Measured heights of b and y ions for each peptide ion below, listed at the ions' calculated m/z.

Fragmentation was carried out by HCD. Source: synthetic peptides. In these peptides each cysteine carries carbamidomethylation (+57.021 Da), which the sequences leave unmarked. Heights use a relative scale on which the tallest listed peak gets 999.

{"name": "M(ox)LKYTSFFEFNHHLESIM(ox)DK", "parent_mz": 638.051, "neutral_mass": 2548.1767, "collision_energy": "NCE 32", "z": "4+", "m_z": [831.883, 758.348, 693.827, 740.365, 887.433, 563.271, 609.291, 409.175, 554.924, 262.140, 851.418, 738.334, 988.477, 620.293, 147.113, 653.333, 261.127, 494.742, 905.417, 552.285, 389.222, 462.887, 906.432, 522.259, 370.686, 603.947, 801.388, 505.901, 948.933, 604.624, 444.220, 1125.536, 1034.502, 763.693, 426.213, 582.276, 781.361, 647.638, 327.170, 632.958], "rel_int": [999, 880, 821, 756, 538, 381, 373, 342, 339, 320, 311, 305, 279, 255, 252, 216, 184, 161, 151, 129, 119, 103, 98, 83, 79, 77, 76, 74, 74, 72, 71, 69, 49, 46, 44, 43, 42, 39, 33, 32], "assignment": ["y13^2+", "y12^2+", "y11^2+", "b6", "b7", "y9^2+", "y5", "y3", "y13^3+", "y2", "y7", "y6", "y8", "y10^2+", "y1", "b5", "b2", "y8^2+", "y14^2+", "b4", "b3", "y11^3+", "b14^2+", "y4", "b6^2+", "y14^3+", "y19^3+", "y12^3+", "y15^2+", "b14^3+", "b7^2+", "y9", "b8", "y18^3+", "y7^2+", "b9^2+", "b12^2+", "b15^3+", "b5^2+", "y15^3+"]}

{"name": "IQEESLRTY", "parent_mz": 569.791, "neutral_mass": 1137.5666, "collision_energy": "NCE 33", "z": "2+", "m_z": [897.431, 768.389, 639.346, 242.150, 1025.490, 439.230, 552.314, 182.081, 371.193, 283.129, 856.452, 513.249], "rel_int": [999, 306, 235, 217, 165, 80, 60, 36, 34, 33, 21, 13], "assignment": ["y7", "y6", "y5", "b2", "y8", "y3", "y4", "y1", "b3", "y2", "b7", "y8^2+"]}

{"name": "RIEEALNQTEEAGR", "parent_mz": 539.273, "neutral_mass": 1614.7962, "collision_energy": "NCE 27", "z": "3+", "m_z": [599.315, 561.263, 662.310, 712.399, 528.278, 432.220, 826.442, 303.178, 477.754, 790.369, 904.412, 413.725, 232.140, 954.500, 356.703, 331.659, 300.161, 399.235, 452.710, 395.688, 175.119, 1055.548, 281.135, 270.192, 264.642, 509.252, 592.799, 1184.591, 216.614], "rel_int": [999, 711, 697, 685, 427, 404, 273, 202, 179, 171, 118, 105, 104, 91, 88, 63, 63, 60, 58, 44, 24, 17, 16, 14, 11, 10, 6, 6, 3], "assignment": ["b5", "y5", "y6", "b6", "b4", "y4", "b7", "y3", "b8^2+", "y7", "y8", "b7^2+", "y2", "b8", "b6^2+", "y6^2+", "b5^2+", "b3", "y8^2+", "y7^2+", "y1", "b9", "y5^2+", "b2", "b4^2+", "y9^2+", "b10^2+", "b10", "y4^2+"]}

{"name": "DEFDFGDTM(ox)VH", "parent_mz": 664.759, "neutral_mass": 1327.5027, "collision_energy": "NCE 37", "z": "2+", "m_z": [245.077, 156.077, 675.277, 255.145, 822.345, 503.228, 937.372, 402.181, 618.255, 507.172, 392.145, 1084.440, 411.676], "rel_int": [999, 694, 335, 273, 214, 179, 124, 97, 91, 74, 57, 44, 21], "assignment": ["b2", "y1", "y6", "y2", "y7", "y4", "y8", "y3", "y5", "b4", "b3", "y9", "y7^2+"]}

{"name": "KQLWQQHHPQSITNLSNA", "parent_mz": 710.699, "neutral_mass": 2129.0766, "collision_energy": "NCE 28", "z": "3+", "m_z": [863.942, 920.484, 964.000, 204.098, 806.921, 756.397, 291.130, 1086.559, 699.855, 656.339, 543.783, 949.500, 370.245, 556.324, 812.441, 947.479, 937.469, 1021.022, 404.214, 257.161], "rel_int": [999, 386, 276, 242, 182, 176, 79, 68, 63, 52, 49, 40, 17, 17, 16, 16, 13, 12, 11, 8], "assignment": ["b14^2+", "b15^2+", "b16^2+", "y2", "b13^2+", "b12^2+", "y3", "b8", "b11^2+", "b10^2+", "b8^2+", "b7", "b3", "b4", "b6", "y9", "y16^2+", "b17^2+", "y4", "b2"]}

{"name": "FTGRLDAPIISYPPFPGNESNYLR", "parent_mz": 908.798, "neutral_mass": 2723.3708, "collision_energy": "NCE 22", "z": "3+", "m_z": [695.841, 1334.710, 1390.675, 1293.622, 1049.501, 586.327, 542.811, 525.254, 777.373, 716.385, 1171.647, 667.859, 971.531, 761.394, 1084.615, 838.446, 486.269, 690.357, 429.727, 972.504, 877.431, 1675.884, 820.889, 175.119, 288.203], "rel_int": [999, 291, 263, 72, 66, 57, 49, 45, 38, 32, 32, 31, 27, 22, 21, 19, 16, 14, 14, 11, 11, 9, 9, 7, 6], "assignment": ["y12^2+", "b12", "y12", "y11", "y9", "b11^2+", "b10^2+", "y9^2+", "y13^2+", "b13^2+", "b11", "b12^2+", "b9", "b7", "b10", "b15^2+", "b9^2+", "b6", "b8^2+", "b18^2+", "y15^2+", "b15", "y14^2+", "y1", "y2"]}